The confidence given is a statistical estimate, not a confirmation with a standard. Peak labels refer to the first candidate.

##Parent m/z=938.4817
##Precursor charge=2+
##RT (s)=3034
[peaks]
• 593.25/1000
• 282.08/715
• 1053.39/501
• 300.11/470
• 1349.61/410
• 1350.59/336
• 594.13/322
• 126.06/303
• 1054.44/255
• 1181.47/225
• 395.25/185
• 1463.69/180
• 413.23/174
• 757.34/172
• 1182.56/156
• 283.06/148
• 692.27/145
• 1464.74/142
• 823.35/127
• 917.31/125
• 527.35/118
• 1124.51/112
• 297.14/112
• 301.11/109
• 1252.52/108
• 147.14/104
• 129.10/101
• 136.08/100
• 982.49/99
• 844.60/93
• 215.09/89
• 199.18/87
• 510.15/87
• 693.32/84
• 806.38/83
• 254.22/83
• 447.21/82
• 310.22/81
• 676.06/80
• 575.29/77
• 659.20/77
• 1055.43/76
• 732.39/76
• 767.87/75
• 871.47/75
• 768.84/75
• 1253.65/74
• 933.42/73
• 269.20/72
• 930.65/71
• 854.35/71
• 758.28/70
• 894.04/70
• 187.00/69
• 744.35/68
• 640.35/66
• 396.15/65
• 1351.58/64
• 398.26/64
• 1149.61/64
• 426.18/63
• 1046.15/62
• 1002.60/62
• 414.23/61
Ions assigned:
mz,ion
147.14,y1
310.22,y2
593.25,y5
692.27,y6
1053.39,y9
1124.51,y10
1181.47,y11
1252.52,y12
1349.61,y13
1463.69,y14
732.39,y14++
300.11,b2
413.23,b3
823.35,b8
129.10,y1-H2O
575.29,y5-H2O
282.08,b2-H2O
395.25,b3-H2O
510.15,b4-NH3
806.38,b8-NH3
527.35,b4 or y9++
136.08,Imm-Y
414.23,b3 M+1
594.13,y5 M+1
693.32,y6 M+1
1054.44,y9 M+1
1182.56,y11 M+1
1253.65,y12 M+1
1350.59,y13 M+1
1464.74,y14 M+1
Best hit: EK(ac)INPAGAPTYVPGEYK
Confidence in the match: strong, 85%
Mods: acetylation on K2
Calculated mass: 1874.9414 Da
Explained intensity: 69%
Bonds covered: 11 of 16
Stretches of unproven order: E1-K2, P9-Y11, P13-E15

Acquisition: The protein sample was treated with trypsin for digestion. Fragmentation: HCD; instrument: Orbitrap Fusion. Expect fragment mass errors of up to 0.5 m/z.